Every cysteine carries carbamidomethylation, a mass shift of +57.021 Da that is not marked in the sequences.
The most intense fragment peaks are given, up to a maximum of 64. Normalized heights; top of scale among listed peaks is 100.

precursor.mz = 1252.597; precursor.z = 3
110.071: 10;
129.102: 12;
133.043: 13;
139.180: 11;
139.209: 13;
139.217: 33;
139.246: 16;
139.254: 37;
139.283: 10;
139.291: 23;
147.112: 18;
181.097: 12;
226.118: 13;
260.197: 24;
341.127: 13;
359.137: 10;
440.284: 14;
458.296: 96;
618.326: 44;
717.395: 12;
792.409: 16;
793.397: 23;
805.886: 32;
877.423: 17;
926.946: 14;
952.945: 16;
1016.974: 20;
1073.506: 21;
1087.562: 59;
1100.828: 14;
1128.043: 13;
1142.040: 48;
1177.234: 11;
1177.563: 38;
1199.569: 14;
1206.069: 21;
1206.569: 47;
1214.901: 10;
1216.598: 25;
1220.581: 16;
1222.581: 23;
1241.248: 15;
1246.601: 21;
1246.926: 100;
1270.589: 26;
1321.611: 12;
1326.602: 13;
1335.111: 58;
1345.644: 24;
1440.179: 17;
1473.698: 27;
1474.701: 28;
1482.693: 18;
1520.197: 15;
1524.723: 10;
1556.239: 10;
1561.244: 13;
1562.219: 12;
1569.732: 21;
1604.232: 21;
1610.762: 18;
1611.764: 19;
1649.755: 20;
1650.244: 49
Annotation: 147.11 is y(1) +K | 260.20 is y(2) +L | 458.30 is y(4) +PT | 618.33 is y(5) +C | 717.40 is y(6) +V | 877.42 is y(7) +C | 1087.56 is y(9) +PL | 1216.60 is y(10) +E | 1345.64 is y(11) +E | 1473.70 is y(12) +Q | 1610.76 is y(13) +H | 805.89 is y(13)(2+) | 926.95 is y(15)(2+) +EL | 1482.69 is y(24)(2+) | 1177.56 is y(29)(3+) | 226.12 is b(2) +PQ | 792.41 is b(7) | 1016.97 is b(17)(2+) | 1073.51 is b(18)(2+) +L | 1142.04 is b(19)(2+) +H | 1206.07 is b(20)(2+) +Q | 1270.59 is b(21)(2+) +E | 1335.11 is b(22)(2+) +E | 1440.18 is b(24)(2+) +PL | 1520.20 is b(25)(2+) +C | 1569.73 is b(26)(2+) +V | 1649.76 is b(27)(2+) +C | 129.10 is y(1)-H2O | 440.28 is y(4)-H2O | 1199.57 is y(10)-NH3 | 1326.60 is b(22)-NH3(2+) | 1246.60 is p-H2O(3+) | 1246.93 is p-NH3(3+) | 341.13 is int. CPT-H2O | 359.14 is int. CPT | 110.07 is Imm-H | 133.04 is Imm-C(cam) | 1206.57 is b(20)(2+) isotope | 1474.70 is y(12) isotope | 1611.76 is y(13) isotope | 1650.24 is b(27)(2+) isotope
Interpretation: PQGPQQRPPLLQQCCN(+0.98)ELHQEEPLCVCPTLK, weak; else PQGPQQRPPLLQ(+0.98)QCCNELHQEEPLCVCPTLK, very weak; else PQGPQQRPPLLQQ(+0.98)CCNELHQEEPLCVCPTLK, very weak
Measured neutral mass: 3754.769 Da

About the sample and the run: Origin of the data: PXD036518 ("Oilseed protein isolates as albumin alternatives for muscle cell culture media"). The sample: organism: Brassica napus; material: rapeseed protein isolate; extract: alkaline extraction, acid precipitation, soluble at pH 7.2, ultrafiltration 3 kDa. The enzyme used for digestion was trypsin. Acquisition details: instrument Orbitrap Exploris 480, fragmentation HCD.